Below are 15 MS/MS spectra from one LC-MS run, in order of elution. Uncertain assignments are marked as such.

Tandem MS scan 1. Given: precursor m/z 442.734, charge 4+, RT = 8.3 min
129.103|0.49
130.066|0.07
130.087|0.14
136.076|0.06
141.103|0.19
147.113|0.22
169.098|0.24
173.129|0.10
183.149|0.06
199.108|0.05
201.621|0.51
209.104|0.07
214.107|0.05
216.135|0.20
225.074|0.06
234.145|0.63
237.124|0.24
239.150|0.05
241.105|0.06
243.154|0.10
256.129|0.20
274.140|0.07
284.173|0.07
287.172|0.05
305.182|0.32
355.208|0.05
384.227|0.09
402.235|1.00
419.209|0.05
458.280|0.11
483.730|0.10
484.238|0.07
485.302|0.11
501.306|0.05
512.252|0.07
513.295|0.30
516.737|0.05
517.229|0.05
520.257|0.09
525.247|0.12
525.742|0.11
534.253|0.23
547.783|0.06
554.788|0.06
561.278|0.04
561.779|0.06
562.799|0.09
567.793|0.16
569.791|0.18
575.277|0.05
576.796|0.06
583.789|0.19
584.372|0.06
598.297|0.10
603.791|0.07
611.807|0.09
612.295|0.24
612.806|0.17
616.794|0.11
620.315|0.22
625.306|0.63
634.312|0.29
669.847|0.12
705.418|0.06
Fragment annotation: y1+ = 147.113 | y2+ = 234.145 | y3+ = 305.182 | y4+ = 402.235 | y4++ = 201.621 | y5+ = 501.306 | b7++ = 419.209 | b8++ = 483.730 | b9++ = 534.253 | b10++ = 583.789 | b11++ = 634.312 | y1-H2O+ = 129.103 | y1-NH3+ = 130.087 | y2-H2O+ = 216.135 | y3-H2O+ = 287.172 | y4-H2O+ = 384.227 | b9-H2O++ = 525.247 | b9-NH3++ = 525.742 | b10-NH3++ = 575.277 | b11-H2O++ = 625.306 | int(PA-CO) = 141.103 | int(PA) = 169.098 | int(PAS) = 256.129
Peptide: N(+0.98)GSQRRHETVTVPASK (0.95)

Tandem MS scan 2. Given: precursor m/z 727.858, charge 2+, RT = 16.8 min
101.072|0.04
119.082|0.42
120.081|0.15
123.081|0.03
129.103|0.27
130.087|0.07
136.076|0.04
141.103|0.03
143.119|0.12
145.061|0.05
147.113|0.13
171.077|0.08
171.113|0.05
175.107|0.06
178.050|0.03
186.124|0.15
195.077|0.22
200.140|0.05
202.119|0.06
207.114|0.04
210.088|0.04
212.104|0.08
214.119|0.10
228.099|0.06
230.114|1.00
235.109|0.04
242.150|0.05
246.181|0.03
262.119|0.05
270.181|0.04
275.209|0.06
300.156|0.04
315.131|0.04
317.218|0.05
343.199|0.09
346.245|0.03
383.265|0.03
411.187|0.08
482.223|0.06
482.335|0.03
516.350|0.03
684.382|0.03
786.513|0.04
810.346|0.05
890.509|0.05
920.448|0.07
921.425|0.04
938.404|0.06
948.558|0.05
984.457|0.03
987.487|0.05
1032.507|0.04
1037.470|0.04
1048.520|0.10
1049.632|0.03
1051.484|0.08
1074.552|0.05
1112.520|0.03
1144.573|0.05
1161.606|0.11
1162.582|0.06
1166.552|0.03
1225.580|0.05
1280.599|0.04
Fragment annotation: y2+ = 175.107 | y9+ = 984.457 | y10+ = 1112.520 | y11+ = 1225.580 | b2+ = 230.114 | b3+ = 343.199 | b6+ = 684.382 | b10+ = 1166.552 | b11+ = 1280.599 | y10-CH4SO+ = 1048.520 | y11-CH4SO+ = 1161.606 | b2-H2O+ = 212.104 | a2+ = 202.119 | imm. Q = 101.072 | imm. F = 120.081
Peptide: TQIQGRTM(+15.99)SFNVG (0.99)

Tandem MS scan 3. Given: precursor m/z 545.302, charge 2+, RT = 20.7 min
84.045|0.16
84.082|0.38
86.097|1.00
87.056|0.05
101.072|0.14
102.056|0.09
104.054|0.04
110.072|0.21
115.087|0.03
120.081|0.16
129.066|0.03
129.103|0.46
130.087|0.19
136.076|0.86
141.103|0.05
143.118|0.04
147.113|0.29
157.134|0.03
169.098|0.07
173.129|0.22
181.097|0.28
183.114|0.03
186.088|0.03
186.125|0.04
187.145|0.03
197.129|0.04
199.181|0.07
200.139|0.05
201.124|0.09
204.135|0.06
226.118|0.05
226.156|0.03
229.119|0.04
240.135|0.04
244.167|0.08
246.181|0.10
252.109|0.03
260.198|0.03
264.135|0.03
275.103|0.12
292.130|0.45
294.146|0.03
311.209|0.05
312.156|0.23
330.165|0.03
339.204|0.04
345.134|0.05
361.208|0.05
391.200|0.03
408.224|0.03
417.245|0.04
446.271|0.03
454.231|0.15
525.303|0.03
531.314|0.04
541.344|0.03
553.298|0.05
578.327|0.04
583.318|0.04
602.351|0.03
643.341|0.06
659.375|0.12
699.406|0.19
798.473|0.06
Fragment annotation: y1+ = 147.113 | y2+ = 246.181 | y3+ = 361.208 | y5+ = 531.314 | y6+ = 602.351 | y7+ = 699.406 | y8+ = 798.473 | b2+ = 292.130 | b3+ = 391.200 | y1-H2O+ = 129.103 | y1-NH3+ = 130.087 | b2-NH3+ = 275.103 | a2+ = 264.135 | int(AG) = 129.066 | int(PA-CO) = 141.103 | int(PA) = 169.098 | int(VP) = 197.129 | int(ID-CO) = 201.124 | int(PAG) = 226.118 | int(ID) = 229.119 | int(PAGI) = 339.204 | int(PAGID) = 454.231 | int(PAGIDV) = 553.298 | imm. Q-NH3 = 84.045 | imm. K-NH3 = 84.082 | imm. L/I = 86.097 | imm. Q = 101.072 | imm. Y = 136.076
Peptide: YQVPAGIDVK (0.99)

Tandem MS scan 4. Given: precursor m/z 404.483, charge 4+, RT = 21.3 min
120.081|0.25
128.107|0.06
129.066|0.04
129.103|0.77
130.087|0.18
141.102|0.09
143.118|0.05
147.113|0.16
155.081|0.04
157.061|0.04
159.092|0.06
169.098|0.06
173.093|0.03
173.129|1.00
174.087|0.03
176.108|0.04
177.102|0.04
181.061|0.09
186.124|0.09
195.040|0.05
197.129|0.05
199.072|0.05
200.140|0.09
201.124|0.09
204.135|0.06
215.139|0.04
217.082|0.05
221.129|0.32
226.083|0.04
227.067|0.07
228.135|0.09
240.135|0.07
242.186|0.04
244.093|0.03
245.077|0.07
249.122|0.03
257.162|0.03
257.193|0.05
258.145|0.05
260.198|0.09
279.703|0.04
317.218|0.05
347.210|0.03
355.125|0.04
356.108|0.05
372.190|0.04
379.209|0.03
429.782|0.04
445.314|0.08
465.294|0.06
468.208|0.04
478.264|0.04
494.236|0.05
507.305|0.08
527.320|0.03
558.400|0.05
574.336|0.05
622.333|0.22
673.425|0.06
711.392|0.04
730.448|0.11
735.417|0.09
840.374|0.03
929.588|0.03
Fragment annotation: nothing assigned
Peptide: no peptide assigned

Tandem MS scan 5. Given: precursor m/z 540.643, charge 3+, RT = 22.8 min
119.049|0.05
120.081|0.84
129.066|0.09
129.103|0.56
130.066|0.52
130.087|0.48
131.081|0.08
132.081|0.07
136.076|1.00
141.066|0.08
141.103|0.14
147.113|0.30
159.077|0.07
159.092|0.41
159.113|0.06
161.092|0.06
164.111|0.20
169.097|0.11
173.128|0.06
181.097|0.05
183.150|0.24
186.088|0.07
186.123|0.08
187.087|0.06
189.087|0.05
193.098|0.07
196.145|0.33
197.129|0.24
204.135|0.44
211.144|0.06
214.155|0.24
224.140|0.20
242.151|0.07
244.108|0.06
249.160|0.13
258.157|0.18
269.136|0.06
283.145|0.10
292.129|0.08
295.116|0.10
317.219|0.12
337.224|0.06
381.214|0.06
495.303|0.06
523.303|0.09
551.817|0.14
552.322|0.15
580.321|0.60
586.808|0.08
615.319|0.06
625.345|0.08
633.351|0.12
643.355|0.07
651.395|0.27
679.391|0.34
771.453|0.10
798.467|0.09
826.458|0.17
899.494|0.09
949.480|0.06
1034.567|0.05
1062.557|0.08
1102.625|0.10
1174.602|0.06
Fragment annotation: nothing assigned
Peptide: unidentified

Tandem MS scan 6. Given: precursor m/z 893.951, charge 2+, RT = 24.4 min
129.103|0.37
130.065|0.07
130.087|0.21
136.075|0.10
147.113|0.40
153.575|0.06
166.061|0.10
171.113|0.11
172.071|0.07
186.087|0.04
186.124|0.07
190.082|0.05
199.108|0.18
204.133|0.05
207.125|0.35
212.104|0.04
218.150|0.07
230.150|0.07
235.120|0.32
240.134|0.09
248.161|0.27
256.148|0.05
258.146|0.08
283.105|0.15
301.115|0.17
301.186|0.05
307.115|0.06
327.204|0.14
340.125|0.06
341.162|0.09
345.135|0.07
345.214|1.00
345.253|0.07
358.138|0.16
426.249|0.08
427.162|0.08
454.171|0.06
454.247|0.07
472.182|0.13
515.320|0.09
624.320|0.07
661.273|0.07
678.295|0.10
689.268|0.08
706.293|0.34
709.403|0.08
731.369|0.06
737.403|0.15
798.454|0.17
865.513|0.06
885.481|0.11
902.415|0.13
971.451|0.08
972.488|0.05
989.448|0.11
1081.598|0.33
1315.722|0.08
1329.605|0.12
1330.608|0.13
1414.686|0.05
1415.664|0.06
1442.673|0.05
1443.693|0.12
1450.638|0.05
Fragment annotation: y1+ = 147.113 | y2+ = 248.161 | y3+ = 345.214 | y5+ = 515.320 | y7+ = 798.454 | y8+ = 885.481 | y10+ = 1081.598 | y12+ = 1315.722 | b3+ = 301.115 | b4+ = 358.138 | b5+ = 472.182 | b7+ = 706.293 | b9+ = 902.415 | b10+ = 989.448 | b13+ = 1329.605 | b14+ = 1442.673 | y1-H2O+ = 129.103 | y1-NH3+ = 130.087 | y2-H2O+ = 230.150 | y3-H2O+ = 327.204 | b3-H2O+ = 283.105 | b4-H2O+ = 340.125 | b5-H2O+ = 454.171 | b7-NH3+ = 689.268 | a7+ = 678.295 | a14+ = 1414.686 | int(GL) = 171.113 | int(GN) = 172.071 | int(GQ) = 186.087 | int(PT) = 199.108 | int(PH-CO) = 207.125 | int(NP) = 212.104 | int(PH) = 235.120 | int(PWG) = 341.162 | int(PWGL) = 454.247 | int(PVSPWG) = 624.320 | b13+ M+1 = 1330.608
Peptide: (+27.99)-SGQGNPHPVSPWGLPTK (0.75) / S(+27.99)GQGNPHPVSPWGLPTK (0.05)

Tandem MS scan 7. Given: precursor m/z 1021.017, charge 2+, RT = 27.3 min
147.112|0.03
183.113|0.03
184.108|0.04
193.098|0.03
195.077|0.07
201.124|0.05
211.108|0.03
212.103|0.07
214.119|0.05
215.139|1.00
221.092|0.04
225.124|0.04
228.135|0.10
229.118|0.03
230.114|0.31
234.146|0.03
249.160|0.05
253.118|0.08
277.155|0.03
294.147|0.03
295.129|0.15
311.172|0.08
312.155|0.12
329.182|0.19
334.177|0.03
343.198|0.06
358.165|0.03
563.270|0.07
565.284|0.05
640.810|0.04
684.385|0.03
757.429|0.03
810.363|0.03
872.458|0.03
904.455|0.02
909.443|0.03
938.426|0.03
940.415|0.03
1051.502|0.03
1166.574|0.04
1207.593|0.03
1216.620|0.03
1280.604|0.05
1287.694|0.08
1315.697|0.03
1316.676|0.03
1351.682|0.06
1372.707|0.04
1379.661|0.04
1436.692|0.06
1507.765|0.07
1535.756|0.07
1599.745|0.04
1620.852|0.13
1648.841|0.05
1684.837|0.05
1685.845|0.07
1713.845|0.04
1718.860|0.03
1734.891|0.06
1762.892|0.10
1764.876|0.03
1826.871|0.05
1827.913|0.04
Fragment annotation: y2+ = 215.139 | y3+ = 329.182 | b2+ = 230.114 | b3+ = 343.198 | b6+ = 684.385 | b10+ = 1166.574 | b11+ = 1280.604 | b11++ = 640.810 | b12+ = 1379.661 | b13+ = 1436.692 | b14+ = 1599.745 | b16+ = 1826.871 | y3-H2O+ = 311.172 | y3-NH3+ = 312.155 | b2-H2O+ = 212.103 | b13-CH4SO+ = 1372.707 | b14-CH4SO+ = 1535.756 | b15-CH4SO+ = 1648.841 | b16-CH4SO+ = 1762.892 | a12+ = 1351.682 | int(GY-CO) = 193.098 | int(NV) = 214.119 | int(GY) = 221.092 | int(IN) = 228.135 | int(YI-CO) = 249.160 | int(YI) = 277.155 | int(GYI) = 334.177
Peptide: TQIQGRTM(+15.99)SFNVGYINPV (0.99)

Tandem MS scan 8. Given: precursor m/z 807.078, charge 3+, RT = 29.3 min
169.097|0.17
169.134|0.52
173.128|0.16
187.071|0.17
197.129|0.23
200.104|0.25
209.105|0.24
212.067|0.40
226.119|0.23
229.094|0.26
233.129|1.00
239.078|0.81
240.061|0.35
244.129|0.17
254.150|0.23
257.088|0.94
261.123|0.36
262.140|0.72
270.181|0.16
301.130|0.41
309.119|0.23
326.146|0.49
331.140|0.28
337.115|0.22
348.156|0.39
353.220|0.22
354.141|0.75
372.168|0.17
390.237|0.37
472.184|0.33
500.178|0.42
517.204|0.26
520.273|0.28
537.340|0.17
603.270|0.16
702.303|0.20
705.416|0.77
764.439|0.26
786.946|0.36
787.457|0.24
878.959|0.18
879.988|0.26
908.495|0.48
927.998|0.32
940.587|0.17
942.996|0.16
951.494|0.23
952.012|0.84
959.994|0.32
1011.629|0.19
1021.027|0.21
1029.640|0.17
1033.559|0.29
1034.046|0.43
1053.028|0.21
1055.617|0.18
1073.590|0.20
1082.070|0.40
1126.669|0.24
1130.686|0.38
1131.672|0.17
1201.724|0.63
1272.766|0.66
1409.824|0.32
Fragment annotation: y2+ = 262.140 | y3+ = 390.237 | y9+ = 1029.640 | y10+ = 1130.686 | y11+ = 1201.724 | y12+ = 1272.766 | y13+ = 1409.824 | y13++ = 705.416 | y14++ = 786.946 | y15++ = 879.988 | y16++ = 908.495 | y17++ = 952.012 | y19++ = 1082.070 | b2+ = 257.088 | b3+ = 354.141 | b4+ = 517.204 | y2-H2O+ = 244.129 | y9-H2O+ = 1011.629 | b2-H2O+ = 239.078 | b2-NH3+ = 240.061 | b3-NH3+ = 337.115 | b4-NH3+ = 500.178 | a2+ = 229.094 | a3+ = 326.146 | int(HA) = 209.105 | int(PY-CO) = 233.129 | int(PY) = 261.123 | int(YH) = 301.130 | int(SGW) = 331.140 | int(PYS) = 348.156 | int(YHA) = 372.168
Peptide: (+27.99)-NNPYSGWYHAATTVRLAVKDK (0.80)

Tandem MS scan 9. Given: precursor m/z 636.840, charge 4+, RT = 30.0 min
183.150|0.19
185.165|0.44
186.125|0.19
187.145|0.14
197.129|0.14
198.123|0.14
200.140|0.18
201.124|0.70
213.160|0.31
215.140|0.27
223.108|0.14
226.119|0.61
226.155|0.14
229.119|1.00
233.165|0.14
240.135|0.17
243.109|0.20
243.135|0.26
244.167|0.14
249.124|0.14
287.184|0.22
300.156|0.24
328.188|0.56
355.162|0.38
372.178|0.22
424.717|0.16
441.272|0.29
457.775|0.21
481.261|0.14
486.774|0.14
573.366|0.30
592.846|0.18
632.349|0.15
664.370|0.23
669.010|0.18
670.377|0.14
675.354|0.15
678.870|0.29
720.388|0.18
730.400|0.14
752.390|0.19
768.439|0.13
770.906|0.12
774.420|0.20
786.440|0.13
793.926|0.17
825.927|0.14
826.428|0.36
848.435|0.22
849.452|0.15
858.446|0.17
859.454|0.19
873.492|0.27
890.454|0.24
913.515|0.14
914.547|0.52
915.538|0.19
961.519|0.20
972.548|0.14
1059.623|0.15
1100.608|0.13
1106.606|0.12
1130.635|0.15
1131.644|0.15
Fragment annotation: y5+ = 573.366 | y5++ = 287.184 | y9+ = 972.548 | y9++ = 486.774 | y11++ = 592.846 | y13++ = 678.870 | y14++ = 752.390 | y15++ = 825.927 | y16++ = 890.454 | y18+++ = 669.010 | b2+ = 229.119 | b3+ = 328.188 | b4+ = 441.272 | y2-H2O+ = 186.125 | y14-CH4SO++ = 720.388 | y15-CH4SO++ = 793.926 | y16-CH4SO++ = 858.446 | a2+ = 201.124 | precursor-H2O++++ = 632.349 | int(PQE) = 355.162
Peptide: VEVLVPQEFM(+15.99)GDVIGNLN(+0.98)GRRGK (0.85) / VEVLVPQEFM(+15.99)GDVIGN(+0.98)LNGRRGK (0.10)

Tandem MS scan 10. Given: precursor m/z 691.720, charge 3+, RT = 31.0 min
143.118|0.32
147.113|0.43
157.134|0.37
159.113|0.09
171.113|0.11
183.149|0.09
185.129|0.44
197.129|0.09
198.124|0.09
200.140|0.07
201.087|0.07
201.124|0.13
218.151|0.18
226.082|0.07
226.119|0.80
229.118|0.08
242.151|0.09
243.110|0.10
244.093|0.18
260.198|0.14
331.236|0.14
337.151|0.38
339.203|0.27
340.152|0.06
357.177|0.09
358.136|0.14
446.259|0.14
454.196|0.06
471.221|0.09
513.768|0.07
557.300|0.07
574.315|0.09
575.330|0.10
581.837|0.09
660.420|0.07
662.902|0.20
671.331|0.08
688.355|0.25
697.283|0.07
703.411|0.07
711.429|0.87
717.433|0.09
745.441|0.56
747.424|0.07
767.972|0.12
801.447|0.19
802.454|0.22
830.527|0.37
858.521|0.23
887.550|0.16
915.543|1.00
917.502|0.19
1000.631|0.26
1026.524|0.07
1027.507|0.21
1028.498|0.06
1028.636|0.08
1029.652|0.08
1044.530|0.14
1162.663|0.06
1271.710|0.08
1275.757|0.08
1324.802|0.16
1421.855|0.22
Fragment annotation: y1+ = 147.113 | y2+ = 218.151 | y3+ = 331.236 | y4+ = 446.259 | y5+ = 574.315 | y6+ = 688.355 | y7+ = 801.447 | y9+ = 1044.530 | b5+ = 575.330 | b7+ = 745.441 | b8+ = 858.521 | b9+ = 915.543 | b10+ = 1028.636 | b12+ = 1271.710 | y2-H2O+ = 200.140 | y2-NH3+ = 201.124 | y5-NH3+ = 557.300 | y6-NH3+ = 671.331 | y9-H2O+ = 1026.524 | y9-NH3+ = 1027.507 | y9-H2O++ = 513.768 | b4-NH3++ = 198.124 | a8+ = 830.527 | a9+ = 887.550 | a10+ = 1000.631 | int(IQD) = 357.177 | int(NQD) = 358.136 | int(QDLN) = 471.221 | y7+ M+1 = 802.454
Peptide: VVRGYLGIGIQDLNQDLAK with an M+1 precursor (0.99)

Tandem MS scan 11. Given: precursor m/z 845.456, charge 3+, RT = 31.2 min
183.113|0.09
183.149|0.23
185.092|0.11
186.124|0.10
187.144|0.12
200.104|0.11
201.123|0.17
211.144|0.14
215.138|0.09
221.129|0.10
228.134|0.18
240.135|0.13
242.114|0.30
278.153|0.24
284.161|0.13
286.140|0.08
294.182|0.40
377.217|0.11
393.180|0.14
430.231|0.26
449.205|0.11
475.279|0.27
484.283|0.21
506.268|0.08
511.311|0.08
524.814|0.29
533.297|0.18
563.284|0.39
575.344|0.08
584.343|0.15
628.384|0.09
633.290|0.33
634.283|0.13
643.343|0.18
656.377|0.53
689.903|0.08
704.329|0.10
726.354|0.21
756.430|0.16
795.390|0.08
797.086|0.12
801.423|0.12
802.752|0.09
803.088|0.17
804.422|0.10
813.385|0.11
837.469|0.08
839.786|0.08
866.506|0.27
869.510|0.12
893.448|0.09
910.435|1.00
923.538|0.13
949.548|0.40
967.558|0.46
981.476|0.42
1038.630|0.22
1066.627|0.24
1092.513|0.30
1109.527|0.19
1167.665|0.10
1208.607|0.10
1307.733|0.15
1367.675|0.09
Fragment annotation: y2+ = 278.153 | y3+ = 393.180 | y4+ = 506.268 | y5+ = 563.284 | y6+ = 726.354 | y7+ = 813.385 | y8+ = 910.435 | y9+ = 981.476 | y10+ = 1109.527 | y11+ = 1208.607 | b6+ = 656.377 | b7++ = 377.217 | b8+ = 866.506 | b9+ = 967.558 | b9++ = 484.283 | b10+ = 1066.627 | b11+ = 1167.665 | b11++ = 584.343 | y10-NH3+ = 1092.513 | b9-H2O+ = 949.548 | b9-H2O++ = 475.279 | b10-H2O++ = 524.814 | b11-H2O++ = 575.344 | b13-H2O+ = 1307.733 | a10+ = 1038.630 | int(VT-H2O) = 183.113 | int(LP-CO) = 183.149 | int(PS) = 185.092 | int(TL-CO) = 187.144 | int(QA) = 200.104 | int(VT) = 201.123 | int(LP) = 211.144 | int(TL) = 215.138 | int(VQ) = 228.134 | int(GLD) = 286.140 | int(YGLD) = 449.205 | int(PSYGLD) = 633.290
Peptide: EGRVTLPLTVTGTVQAPSYGLDMK with an M+1 precursor (0.99)

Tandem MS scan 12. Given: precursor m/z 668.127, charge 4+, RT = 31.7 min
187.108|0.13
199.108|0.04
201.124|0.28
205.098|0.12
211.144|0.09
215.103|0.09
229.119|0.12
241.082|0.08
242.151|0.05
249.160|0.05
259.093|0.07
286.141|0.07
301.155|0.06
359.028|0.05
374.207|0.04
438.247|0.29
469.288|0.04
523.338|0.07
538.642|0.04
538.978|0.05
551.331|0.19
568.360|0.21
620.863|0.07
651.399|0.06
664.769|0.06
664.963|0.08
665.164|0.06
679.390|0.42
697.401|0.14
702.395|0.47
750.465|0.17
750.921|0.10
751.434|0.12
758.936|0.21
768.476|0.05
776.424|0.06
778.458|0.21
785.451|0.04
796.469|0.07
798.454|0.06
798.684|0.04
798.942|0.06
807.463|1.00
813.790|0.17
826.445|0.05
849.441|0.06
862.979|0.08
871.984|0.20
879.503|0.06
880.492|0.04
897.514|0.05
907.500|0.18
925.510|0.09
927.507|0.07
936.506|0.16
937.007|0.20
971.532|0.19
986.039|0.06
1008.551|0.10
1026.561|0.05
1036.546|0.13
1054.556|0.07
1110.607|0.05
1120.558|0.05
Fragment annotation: y8+ = 971.532 | y10++ = 620.863 | y11++ = 702.395 | y12++ = 758.936 | y13++ = 807.463 | y13+++ = 538.642 | y14++ = 871.984 | y15++ = 936.506 | y16++ = 986.039 | y20+++ = 813.790 | b2+ = 229.119 | b6+ = 697.401 | b7+ = 796.469 | b8+ = 925.510 | b9+ = 1054.556 | y9-NH3+ = 1110.607 | y13-H2O++ = 798.454 | y13-NH3++ = 798.942 | y14-H2O++ = 862.979 | y15-H2O++ = 927.507 | b4-H2O+ = 438.247 | b5-H2O+ = 551.331 | b6-H2O+ = 679.390 | b7-H2O+ = 778.458 | b8-H2O+ = 907.500 | b9-H2O+ = 1036.546 | a2+ = 201.124 | a7+ = 768.476 | a8+ = 897.514 | a9+ = 1026.561 | int(PI) = 211.144 | int(EE-H2O) = 241.082 | int(IQ) = 242.151 | int(EE) = 259.093 | int(PIY) = 374.207 | int(ARIQ) = 469.288 | y13+++ M+1 = 538.978 | y15++ M+1 = 937.007
Peptide: EVARIQVEEPIYIRPAERVTWL with an M+2 precursor (0.90)

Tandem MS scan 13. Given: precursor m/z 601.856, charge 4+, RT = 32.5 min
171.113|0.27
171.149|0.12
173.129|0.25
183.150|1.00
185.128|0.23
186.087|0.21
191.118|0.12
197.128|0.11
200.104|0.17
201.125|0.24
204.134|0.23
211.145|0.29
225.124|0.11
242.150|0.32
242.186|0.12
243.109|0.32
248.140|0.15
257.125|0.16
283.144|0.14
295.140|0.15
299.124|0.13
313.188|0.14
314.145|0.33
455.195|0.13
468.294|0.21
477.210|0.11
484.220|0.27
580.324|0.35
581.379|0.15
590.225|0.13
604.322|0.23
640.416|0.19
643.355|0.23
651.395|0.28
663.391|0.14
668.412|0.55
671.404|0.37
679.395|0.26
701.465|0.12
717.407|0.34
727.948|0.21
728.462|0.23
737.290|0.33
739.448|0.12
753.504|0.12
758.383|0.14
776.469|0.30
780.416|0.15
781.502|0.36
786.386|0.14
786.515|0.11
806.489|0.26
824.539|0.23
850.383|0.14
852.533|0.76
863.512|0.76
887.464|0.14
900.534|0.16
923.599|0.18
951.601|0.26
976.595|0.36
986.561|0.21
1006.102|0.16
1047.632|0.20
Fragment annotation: y4+ = 468.294 | y5+ = 581.379 | y7+ = 806.489 | y8+ = 863.512 | y9+ = 976.595 | y10+ = 1047.632 | b6+ = 668.412 | b7+ = 781.502 | b8+ = 852.533 | b9+ = 951.601 | y2-H2O+ = 242.186 | b2-H2O+ = 225.124 | b3-H2O++ = 191.118 | a6+ = 640.416 | a7+ = 753.504 | a8+ = 824.539 | int(AIG) = 242.150 | int(GGQ) = 243.109 | int(GQA) = 257.125 | int(QAI) = 313.188 | int(GGQA) = 314.145
Peptide: ELRLGVLAVYGGQAIGPQLHALK with an M+1 precursor (0.90)

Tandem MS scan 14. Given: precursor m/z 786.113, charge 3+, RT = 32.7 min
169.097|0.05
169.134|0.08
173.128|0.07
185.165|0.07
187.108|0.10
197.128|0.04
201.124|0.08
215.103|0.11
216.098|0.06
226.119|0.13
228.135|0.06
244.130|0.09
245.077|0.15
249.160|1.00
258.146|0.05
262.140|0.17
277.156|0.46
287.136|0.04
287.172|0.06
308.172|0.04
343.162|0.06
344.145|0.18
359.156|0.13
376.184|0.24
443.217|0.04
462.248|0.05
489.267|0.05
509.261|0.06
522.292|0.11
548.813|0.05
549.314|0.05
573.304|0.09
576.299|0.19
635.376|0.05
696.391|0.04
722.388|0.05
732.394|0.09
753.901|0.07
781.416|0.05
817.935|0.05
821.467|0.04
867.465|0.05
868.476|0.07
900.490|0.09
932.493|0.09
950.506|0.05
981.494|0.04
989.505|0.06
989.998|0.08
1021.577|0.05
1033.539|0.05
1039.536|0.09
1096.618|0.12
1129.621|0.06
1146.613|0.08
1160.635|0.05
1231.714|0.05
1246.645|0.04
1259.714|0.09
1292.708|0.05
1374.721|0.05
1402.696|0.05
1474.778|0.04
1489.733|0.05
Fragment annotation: y4+ = 522.292 | y5+ = 635.376 | y8+ = 900.490 | y10+ = 1096.618 | y10++ = 548.813 | y14++ = 821.467 | b2+ = 187.108 | b3+ = 244.130 | b6+ = 443.217 | b11+ = 1033.539 | b12+ = 1146.613 | b13+ = 1259.714 | y2-H2O+ = 258.146 | b2-H2O+ = 169.097 | b3-H2O+ = 226.119 | b12-NH3+ = 1129.621 | a13+ = 1231.714 | y10++ M+1 = 549.314
Peptide: VSGAAGTVARYLLPVGAHIFVEK with an M+1 precursor (0.90)

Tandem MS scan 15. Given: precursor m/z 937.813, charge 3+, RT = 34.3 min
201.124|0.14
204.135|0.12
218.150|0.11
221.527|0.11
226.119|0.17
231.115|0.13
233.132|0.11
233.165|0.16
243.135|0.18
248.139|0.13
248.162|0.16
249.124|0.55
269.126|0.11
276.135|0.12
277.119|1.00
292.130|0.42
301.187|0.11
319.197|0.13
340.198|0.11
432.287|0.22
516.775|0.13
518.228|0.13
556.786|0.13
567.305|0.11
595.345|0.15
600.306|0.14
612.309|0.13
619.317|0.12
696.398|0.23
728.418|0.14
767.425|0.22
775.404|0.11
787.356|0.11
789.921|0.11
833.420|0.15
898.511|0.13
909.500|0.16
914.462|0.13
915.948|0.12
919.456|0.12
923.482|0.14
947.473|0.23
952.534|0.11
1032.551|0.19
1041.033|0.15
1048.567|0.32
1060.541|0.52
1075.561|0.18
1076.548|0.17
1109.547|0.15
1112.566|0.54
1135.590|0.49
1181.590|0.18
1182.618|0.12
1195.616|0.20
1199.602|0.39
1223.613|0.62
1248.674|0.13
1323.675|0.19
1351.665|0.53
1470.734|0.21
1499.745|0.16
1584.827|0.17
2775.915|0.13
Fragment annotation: y2+ = 248.162 | y3+ = 319.197 | y4+ = 432.287 | y5+ = 595.345 | y6+ = 696.398 | y7+ = 767.425 | y8+ = 914.462 | y10+ = 1112.566 | y10++ = 556.786 | y11+ = 1199.602 | y11++ = 600.306 | b2+ = 277.119 | b8+ = 947.473 | b9+ = 1060.541 | b10+ = 1223.613 | b10++ = 612.309 | b11+ = 1351.665 | y3-H2O+ = 301.187 | y10-CH4SO+ = 1048.567 | y11-H2O+ = 1181.590 | y16-H2O++ = 923.482 | b23-H2O++ = 1323.675 | a2+ = 249.124 | a9+ = 1032.551 | a10+ = 1195.616 | int(IS) = 201.124 | int(EI) = 243.135 | int(QF-CO) = 248.139 | int(QF) = 276.135 | int(YQ) = 292.130 | int(PTM(+15.99)AT) = 518.228
Peptide: FEIESRQGLYQFISPTM(+15.99)ATYLATK with an M+1 precursor (0.99)

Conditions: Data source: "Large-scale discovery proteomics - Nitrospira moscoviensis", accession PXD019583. The sample is from Nitrospira moscoviensis. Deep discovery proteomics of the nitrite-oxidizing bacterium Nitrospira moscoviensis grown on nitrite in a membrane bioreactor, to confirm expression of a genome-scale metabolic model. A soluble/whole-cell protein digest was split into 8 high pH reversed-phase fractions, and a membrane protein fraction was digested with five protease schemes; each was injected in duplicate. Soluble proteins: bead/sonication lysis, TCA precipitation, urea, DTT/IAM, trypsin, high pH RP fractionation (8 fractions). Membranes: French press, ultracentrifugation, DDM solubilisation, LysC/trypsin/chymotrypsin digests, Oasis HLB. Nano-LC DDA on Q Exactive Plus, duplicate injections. Recorded for this sample: strain: M-1; genome: NZ_CP011801.1; material: cells; medium: NOB mineral salts medium with nitrite; setting: membrane bioreactor, steady state; extract: membrane protein fraction (DDM solubilised). Proteolysis: trypsin.